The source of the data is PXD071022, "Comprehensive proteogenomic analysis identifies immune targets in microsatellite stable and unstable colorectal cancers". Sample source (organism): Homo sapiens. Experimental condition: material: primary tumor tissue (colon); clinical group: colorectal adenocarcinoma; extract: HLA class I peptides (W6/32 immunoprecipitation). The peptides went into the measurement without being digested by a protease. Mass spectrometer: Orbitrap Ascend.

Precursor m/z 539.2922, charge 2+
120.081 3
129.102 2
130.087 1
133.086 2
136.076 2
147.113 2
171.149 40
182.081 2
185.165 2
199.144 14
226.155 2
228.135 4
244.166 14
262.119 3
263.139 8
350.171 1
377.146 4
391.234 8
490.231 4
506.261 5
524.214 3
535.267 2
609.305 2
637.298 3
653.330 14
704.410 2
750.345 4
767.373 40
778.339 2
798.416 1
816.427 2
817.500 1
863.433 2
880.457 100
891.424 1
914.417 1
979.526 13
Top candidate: VVLNKNM(ox)PF (90%)
Modified residues: oxidation on M7
Monoisotopic mass: 1076.5689 Da
Mass error: +0.9 ppm
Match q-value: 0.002
Residues whose order the peaks leave open: L3-K5, N6-M7, P8-F9
Ions assigned: {"263.139": "y2", "524.214": "y4", "199.144": "b2", "798.416": "b7-NH3", "171.149": "a2", "120.081": "immonium F"}